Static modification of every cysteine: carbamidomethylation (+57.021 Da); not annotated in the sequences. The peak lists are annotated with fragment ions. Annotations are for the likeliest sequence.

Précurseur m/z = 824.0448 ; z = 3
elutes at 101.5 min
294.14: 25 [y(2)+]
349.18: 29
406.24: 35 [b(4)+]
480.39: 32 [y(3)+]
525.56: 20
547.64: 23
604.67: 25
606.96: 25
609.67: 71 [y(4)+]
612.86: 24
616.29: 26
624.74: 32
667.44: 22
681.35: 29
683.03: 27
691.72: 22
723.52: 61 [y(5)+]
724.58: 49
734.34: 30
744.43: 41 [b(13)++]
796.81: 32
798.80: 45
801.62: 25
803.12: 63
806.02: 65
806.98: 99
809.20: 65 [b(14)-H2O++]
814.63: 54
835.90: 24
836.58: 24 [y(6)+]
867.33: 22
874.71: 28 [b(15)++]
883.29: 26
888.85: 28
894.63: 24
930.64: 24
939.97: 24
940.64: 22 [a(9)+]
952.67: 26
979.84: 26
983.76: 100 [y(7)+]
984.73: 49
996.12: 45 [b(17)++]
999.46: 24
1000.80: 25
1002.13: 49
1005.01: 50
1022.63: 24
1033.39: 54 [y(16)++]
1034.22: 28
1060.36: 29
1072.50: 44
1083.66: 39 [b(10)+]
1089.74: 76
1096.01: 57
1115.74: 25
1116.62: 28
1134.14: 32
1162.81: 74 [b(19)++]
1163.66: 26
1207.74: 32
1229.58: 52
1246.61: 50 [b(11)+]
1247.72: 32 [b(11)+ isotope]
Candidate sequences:
1. NAGYPCTFGDYIQFLNEWFK, high
Molecular formula: C117H156N26O32S; Theoretical neutral mass: 2469.1100 Da; Bond coverage: 10 of 19; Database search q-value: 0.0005; Taxon: Trypanosoma brucei

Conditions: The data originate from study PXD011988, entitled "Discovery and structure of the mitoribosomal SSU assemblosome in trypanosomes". Species: Trypanosoma brucei brucei TREU927. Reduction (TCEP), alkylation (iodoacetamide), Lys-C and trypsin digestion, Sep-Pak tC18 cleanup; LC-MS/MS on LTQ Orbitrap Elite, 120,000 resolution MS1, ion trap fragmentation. Recorded for this sample: strain: TREU927; material: affinity-purified mitoribosomal small subunit assembly intermediate. Enzyme: trypsin. Instrument for these spectra: LTQ Orbitrap Elite. Expect fragment mass errors of up to 0.5 m/z.